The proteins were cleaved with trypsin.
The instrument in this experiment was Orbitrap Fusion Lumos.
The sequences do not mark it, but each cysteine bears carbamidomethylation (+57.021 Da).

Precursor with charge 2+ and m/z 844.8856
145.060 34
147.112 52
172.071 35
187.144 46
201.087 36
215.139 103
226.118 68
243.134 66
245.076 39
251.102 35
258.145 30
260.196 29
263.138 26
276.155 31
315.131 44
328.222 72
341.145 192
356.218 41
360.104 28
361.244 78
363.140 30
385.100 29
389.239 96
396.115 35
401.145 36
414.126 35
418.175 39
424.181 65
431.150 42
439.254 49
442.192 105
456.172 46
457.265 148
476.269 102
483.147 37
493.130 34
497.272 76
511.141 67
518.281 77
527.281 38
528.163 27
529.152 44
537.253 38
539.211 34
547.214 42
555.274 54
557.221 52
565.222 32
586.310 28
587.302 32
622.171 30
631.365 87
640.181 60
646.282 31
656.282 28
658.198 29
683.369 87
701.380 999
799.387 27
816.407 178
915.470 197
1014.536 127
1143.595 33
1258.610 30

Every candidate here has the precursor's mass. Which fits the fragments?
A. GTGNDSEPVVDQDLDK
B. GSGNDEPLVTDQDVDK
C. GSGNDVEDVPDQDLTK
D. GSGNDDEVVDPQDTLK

Option D. b and y ions matched to peaks: 1 for A, 4 for B, 8 for C and 12 for D.

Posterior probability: 0.99
Fragment assignments: 145.060 -> b(2); 147.112 -> y(1); 172.071 -> internal GN; 187.144 -> internal TL-CO; 215.139 -> internal TL; 226.118 -> internal PQ; 245.076 -> internal DE; 260.196 -> y(2); 341.145 -> internal DPQ; 360.104 -> internal DDE; 361.244 -> y(3); 414.126 -> b(5)-NH3; 431.150 -> b(5); 442.192 -> internal PQDT; 456.172 -> internal DPQD; 476.269 -> y(4); 528.163 -> b(6)-H2O; 529.152 -> b(6)-NH3; 555.274 -> internal PQDTL; 587.302 -> y(5)-NH3; 658.198 -> b(7)-NH3; 683.369 -> y(6)-H2O; 701.380 -> y(6); 799.387 -> y(7)-NH3; 816.407 -> y(7); 915.470 -> y(8); 1014.536 -> y(9); 1143.595 -> y(10); 1258.610 -> y(11)